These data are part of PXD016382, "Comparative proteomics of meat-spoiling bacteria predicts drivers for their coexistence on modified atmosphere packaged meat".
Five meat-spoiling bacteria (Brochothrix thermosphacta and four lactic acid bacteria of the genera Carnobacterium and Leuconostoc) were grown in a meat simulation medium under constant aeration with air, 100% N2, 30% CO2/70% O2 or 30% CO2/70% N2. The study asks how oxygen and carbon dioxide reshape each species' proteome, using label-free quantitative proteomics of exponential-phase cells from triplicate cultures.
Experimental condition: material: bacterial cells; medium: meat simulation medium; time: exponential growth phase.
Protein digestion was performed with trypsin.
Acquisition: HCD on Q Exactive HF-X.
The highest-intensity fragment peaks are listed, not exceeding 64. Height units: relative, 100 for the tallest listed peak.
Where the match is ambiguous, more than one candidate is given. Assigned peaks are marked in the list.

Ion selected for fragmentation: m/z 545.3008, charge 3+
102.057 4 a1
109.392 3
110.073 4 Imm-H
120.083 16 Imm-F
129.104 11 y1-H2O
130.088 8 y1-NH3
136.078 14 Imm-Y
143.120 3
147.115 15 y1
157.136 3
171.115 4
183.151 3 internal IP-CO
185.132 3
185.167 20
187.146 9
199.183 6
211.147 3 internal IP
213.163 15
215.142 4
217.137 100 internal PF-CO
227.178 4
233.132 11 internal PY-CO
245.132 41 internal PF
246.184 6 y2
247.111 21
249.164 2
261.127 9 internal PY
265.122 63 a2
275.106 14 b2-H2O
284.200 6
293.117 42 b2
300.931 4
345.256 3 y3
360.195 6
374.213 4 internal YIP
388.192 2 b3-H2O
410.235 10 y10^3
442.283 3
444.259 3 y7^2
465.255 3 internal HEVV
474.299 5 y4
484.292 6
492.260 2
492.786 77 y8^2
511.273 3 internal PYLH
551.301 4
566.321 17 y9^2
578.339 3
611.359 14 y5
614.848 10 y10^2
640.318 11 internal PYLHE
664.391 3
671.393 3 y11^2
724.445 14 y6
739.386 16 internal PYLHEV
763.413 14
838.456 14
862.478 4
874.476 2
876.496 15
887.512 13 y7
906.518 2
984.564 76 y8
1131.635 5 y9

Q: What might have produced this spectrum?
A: EYIPFPYLHEVVK, high, 99%